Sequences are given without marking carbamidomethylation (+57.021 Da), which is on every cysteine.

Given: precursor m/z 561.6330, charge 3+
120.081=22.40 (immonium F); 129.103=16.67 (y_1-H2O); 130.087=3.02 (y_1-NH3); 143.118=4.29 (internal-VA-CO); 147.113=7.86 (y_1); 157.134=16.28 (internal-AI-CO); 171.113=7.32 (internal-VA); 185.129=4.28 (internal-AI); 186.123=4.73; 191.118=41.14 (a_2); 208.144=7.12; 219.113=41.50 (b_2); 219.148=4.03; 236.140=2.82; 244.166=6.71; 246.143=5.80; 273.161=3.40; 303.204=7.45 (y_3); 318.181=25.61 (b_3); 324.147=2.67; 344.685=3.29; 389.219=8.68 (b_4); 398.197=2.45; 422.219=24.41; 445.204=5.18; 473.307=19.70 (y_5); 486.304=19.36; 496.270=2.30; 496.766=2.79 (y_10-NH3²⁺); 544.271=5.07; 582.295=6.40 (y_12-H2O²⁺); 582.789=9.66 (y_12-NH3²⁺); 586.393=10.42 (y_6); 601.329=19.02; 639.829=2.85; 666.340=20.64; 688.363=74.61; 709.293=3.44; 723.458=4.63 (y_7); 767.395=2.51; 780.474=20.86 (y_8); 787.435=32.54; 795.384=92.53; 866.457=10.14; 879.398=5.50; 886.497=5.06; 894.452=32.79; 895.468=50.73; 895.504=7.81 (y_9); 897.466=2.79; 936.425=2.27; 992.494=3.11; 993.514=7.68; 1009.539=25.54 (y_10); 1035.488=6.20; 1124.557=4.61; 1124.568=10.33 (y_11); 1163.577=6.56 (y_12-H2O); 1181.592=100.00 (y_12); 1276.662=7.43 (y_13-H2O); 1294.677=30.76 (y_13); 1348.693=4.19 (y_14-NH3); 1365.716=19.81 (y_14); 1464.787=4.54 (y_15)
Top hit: AFVAIGDNN[Deamidated]GHIGLGVK [almost certain, 98%]
Mods: deamidation on N9
Molecular formula: C75H119N21O23
Theoretical neutral mass: 1681.8788 Da
Error: -0.9 ppm
Share of listed intensity explained: 51%
Cleavages seen: 13 of 16
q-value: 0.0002
Observed mass: 1681.877 Da

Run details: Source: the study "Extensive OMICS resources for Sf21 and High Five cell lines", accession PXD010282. The study's record names Spodoptera frugiperda and Trichoplusia ni. Sample conditions: strain: High Five; material: cells; extract: tryptic peptides, high pH reversed-phase prefractionated; method: MaxQuant Andromeda peak list, HCD FTMS. Digestion of the proteins employed trypsin. Fragment m/z values are singly charged equivalents where a charge could be assigned, and as recorded otherwise.